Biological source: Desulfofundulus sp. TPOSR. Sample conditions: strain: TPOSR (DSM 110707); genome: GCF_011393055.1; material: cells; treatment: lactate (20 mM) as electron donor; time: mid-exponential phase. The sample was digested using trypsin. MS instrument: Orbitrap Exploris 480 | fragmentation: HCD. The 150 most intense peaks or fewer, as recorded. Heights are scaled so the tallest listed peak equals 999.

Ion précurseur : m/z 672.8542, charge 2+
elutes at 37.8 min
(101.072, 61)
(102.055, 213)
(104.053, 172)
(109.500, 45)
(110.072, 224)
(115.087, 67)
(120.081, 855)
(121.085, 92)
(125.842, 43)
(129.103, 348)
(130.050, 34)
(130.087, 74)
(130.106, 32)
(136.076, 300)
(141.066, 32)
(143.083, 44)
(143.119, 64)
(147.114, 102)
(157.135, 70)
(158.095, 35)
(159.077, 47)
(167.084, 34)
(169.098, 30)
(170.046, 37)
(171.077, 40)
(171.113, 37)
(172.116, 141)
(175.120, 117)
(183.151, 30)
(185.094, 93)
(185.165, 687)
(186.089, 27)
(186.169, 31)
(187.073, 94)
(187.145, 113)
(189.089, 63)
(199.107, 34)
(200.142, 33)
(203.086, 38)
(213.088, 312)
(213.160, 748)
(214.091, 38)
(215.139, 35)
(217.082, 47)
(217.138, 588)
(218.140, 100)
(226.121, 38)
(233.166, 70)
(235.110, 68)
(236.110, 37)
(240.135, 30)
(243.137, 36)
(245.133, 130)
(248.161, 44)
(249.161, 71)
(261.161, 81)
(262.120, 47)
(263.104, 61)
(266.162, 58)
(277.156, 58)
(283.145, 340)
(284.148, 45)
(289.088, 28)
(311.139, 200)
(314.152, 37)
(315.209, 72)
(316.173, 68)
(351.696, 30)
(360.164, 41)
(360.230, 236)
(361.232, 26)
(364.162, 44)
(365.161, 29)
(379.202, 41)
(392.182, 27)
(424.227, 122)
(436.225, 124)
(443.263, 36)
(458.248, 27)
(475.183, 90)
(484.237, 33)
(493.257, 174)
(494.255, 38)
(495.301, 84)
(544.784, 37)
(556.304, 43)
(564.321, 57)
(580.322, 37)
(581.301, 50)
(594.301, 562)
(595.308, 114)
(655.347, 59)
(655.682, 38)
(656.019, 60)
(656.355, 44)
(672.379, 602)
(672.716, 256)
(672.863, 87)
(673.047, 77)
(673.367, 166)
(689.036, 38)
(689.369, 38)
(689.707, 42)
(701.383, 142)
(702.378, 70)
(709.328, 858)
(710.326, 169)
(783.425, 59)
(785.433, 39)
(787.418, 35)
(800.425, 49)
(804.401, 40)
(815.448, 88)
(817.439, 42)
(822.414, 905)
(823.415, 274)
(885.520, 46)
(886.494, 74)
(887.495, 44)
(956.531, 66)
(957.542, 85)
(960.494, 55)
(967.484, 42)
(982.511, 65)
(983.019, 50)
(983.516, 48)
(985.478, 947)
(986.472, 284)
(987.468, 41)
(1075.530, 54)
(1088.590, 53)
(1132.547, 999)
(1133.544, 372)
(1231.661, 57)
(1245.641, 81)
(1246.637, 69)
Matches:
1) VLFYLDTGGGFR (0.99)
Modified residues: none; Calculated monoisotopic mass: 1343.6874 Da; Precursor error: +4.8 ppm; Bonds covered: 8 of 11; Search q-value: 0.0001; Protein: DctP family TRAP transporter solute-binding subunit (GFC01_00345, A0A6N7IM54); Neutral mass: 1343.694 Da; Order taken from the database: G8-F11
What each peak is: y1 +R (175.120); y5 (493.257); y6 +T (594.301); y7 +D (709.328); y8 +L (822.414); y9 +Y (985.478); y10 +F (1132.547); y11 +L (1245.641); b2 +VL (213.160); b3 +F (360.230); y1-NH3 (158.095); y8-H2O (804.401); y9-H2O^2 (484.237); a2 (185.165); internal TG-H2O (141.066); internal TG (159.077); internal DT-CO (189.089); internal DT (217.082); internal LF-CO (233.166); internal YL-CO (249.161); internal LF (261.161); internal GGF (262.120); internal YL (277.156); internal FY-CO (283.145); internal FY (311.139); internal YLD (392.182); internal LFY (424.227); imm(F) (120.081); imm(Y) (136.076); imm(F) isotope (121.085); a2 isotope (186.169); internal FY-CO isotope (284.148); b3 isotope (361.232); y5 isotope (494.255); y6 isotope (595.308); y7 isotope (710.326); y8 isotope (823.415); y10 isotope (1133.544); y11 isotope (1246.637)